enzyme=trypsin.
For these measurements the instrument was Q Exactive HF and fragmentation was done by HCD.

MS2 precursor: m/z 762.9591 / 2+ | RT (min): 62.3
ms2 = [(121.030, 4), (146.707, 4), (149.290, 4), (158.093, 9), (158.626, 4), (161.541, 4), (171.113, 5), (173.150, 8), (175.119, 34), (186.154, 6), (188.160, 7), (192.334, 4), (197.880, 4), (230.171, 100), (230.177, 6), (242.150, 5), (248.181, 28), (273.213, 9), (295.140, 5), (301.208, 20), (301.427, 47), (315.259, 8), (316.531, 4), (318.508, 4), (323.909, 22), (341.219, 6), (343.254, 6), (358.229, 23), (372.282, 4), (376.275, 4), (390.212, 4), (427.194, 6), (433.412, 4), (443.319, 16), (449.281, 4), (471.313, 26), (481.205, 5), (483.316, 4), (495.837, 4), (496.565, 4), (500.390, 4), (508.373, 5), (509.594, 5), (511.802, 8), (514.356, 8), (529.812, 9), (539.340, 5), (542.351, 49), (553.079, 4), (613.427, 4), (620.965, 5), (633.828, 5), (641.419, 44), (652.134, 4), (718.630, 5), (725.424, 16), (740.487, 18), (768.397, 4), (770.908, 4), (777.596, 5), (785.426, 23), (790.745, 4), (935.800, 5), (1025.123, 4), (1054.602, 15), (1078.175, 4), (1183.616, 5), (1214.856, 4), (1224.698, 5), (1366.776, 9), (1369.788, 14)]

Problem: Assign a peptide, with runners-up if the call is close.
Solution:
  (tmt)-AGLAVVPTNNALR [0.99]

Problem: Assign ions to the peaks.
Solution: {"158.093": "y1-NH3", "175.119": "y1", "230.171": "cleaved tag", "242.150": "internal GLA", "273.213": "a1", "301.208": "b1", "341.219": "internal GLAV", "358.229": "b2", "427.194": "internal PTNN", "443.319": "a3", "471.313": "b3", "514.356": "a4", "542.351": "b4", "613.427": "a5", "641.419": "b5", "740.487": "b6", "768.397": "y7-NH3", "785.426": "y7", "1054.602": "y10", "1224.698": "y12"}

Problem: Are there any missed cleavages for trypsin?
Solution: Missed cleavages: none.

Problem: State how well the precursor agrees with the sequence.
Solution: The calculated m/z comes out at 762.9566, for an error of +3.3 ppm.

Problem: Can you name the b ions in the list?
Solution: b1, b2, b3, b4, b5 and b6.